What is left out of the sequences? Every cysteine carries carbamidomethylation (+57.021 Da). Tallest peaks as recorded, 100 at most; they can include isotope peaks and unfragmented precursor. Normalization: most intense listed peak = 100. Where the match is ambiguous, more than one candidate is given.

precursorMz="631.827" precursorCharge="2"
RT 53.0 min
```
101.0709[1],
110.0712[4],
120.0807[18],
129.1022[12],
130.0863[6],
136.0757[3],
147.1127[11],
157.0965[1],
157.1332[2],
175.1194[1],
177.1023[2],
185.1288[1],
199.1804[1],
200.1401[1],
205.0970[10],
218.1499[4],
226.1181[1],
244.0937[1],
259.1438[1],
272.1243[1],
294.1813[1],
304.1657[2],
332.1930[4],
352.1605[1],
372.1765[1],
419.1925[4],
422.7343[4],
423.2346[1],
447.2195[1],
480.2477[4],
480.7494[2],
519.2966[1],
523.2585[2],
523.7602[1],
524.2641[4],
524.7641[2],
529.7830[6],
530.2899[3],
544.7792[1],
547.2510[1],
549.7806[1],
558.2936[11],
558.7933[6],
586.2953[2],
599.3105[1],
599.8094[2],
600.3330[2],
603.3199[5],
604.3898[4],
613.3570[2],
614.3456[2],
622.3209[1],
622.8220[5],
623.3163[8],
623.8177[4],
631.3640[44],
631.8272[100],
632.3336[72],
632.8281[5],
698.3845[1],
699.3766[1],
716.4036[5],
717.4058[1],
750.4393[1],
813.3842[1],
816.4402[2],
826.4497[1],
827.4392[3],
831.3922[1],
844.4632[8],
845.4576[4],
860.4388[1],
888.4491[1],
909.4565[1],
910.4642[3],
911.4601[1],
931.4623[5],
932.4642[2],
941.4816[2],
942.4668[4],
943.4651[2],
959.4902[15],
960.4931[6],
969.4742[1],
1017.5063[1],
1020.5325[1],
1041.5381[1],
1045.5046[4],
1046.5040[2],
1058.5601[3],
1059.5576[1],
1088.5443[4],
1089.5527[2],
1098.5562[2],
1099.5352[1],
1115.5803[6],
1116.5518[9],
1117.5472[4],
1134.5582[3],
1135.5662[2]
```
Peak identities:
| m/z | ion |
|---|---|
| 101.07 | imm Q |
| 120.08 | imm F |
| 129.10 | y1-H2O |
| 130.09 | y1-NH3 |
| 147.11 | y1 |
| 157.10 | internal GV |
| 177.10 | a2 |
| 200.14 | y2-H2O |
| 205.10 | b2 |
| 218.15 | y2 |
| 244.09 | internal DQ |
| 272.12 | internal GVD |
| 304.17 | b3 |
| 332.19 | y3 |
| 419.19 | b4 |
| 422.73 | y7²⁺ |
| 423.23 | y7²⁺ isotope |
| 447.22 | y4 |
| 480.25 | y8²⁺ |
| 480.75 | y8²⁺ isotope |
| 523.26 | b9²⁺ |
| 523.76 | b9²⁺ isotope |
| 529.78 | y9²⁺ |
| 530.29 | y9²⁺ isotope |
| 547.25 | b5 |
| 558.29 | y10²⁺ |
| 558.79 | y10²⁺ isotope |
| 586.30 | y5-NH3 |
| 603.32 | y5 |
| 622.82 | p-H2O²⁺ |
| 623.32 | p-NH3²⁺ |
| 623.82 | p-NH3²⁺ isotope |
| 631.83 | p²⁺ |
| 632.33 | p²⁺ isotope |
| 699.38 | y6-NH3 |
| 716.40 | y6 |
| 717.41 | y6 isotope |
| 816.44 | b7 |
| 826.45 | y7-H2O |
| 827.44 | y7-NH3 |
| 844.46 | y7 |
| 931.46 | b8 |
| 932.46 | b8 isotope |
| 941.48 | y8-H2O |
| 942.47 | y8-NH3 |
| 943.47 | y8-NH3 isotope |
| 959.49 | y8 |
| 960.49 | y8 isotope |
| 1017.51 | a9 |
| 1041.54 | y9-NH3 |
| 1045.50 | b9 |
| 1046.50 | b9 isotope |
| 1058.56 | y9 |
| 1059.56 | y9 isotope |
| 1088.54 | a10 |
| 1089.55 | a10 isotope |
| 1098.56 | y10-NH3 |
| 1115.58 | y10 |
| 1116.55 | b10 |
| 1117.55 | b10 isotope |
Ranked matches:
#1 FGVDQIRDNAK, 99%
Theoretical neutral mass: 1261.6415 Da
Share of listed intensity explained: 78%
Measured neutral mass: 1261.639 Da
Order not shown by the fragments: none

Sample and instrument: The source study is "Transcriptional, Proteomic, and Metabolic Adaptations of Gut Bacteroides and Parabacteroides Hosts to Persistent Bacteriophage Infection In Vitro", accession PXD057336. Proteins were digested with trypsin. These are HCD spectra acquired on Orbitrap Exploris 480.